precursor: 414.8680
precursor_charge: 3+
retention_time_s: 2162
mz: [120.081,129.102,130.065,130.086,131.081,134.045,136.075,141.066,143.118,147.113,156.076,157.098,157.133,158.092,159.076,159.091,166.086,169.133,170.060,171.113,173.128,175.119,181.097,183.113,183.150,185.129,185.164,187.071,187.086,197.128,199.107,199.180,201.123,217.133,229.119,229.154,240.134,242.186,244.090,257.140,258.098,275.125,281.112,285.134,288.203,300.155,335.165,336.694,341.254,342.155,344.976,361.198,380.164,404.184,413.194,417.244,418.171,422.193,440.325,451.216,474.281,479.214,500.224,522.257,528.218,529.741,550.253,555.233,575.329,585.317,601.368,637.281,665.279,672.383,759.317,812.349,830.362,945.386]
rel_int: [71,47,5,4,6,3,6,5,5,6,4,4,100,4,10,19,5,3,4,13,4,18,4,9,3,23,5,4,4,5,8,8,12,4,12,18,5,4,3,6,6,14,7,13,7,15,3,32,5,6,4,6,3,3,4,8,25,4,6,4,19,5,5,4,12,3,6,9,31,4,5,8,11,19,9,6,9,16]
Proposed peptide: IAIDAGFHHFD
ID confidence: 0.99
Could also be: none found
Modifications: none | Bond coverage: 8 of 10 | Taxon: Mus musculus | Peptide ends: one end was not made by the enzyme
Peaks accounted for:
* 120.08 = F immonium
* 134.05 = y(1)
* 157.13 = a(2)
* 185.13 = b(2)
* 281.11 = y(2)
* 300.16 = internal AID
* 342.16 = internal GFH
* 380.16 = y(6) 2+
* 413.19 = internal AGFH
* 418.17 = y(3)
* 422.19 = internal FHH
* 479.21 = internal GFHH
* 529.74 = y(9) 2+
* 555.23 = y(4)
* 759.32 = y(6)
* 812.35 = y(7)-H2O
* 830.36 = y(7)
* 945.39 = y(8)

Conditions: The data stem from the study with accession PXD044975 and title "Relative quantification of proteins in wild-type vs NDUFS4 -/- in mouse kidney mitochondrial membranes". Biological source: Mus musculus. Conditions of this sample: material: kidney mitochondrial membranes; genotype: wild type; health: healthy; time: age 4-5 weeks. enzyme=trypsin. How were the spectra acquired? On Q Exactive HF, using HCD.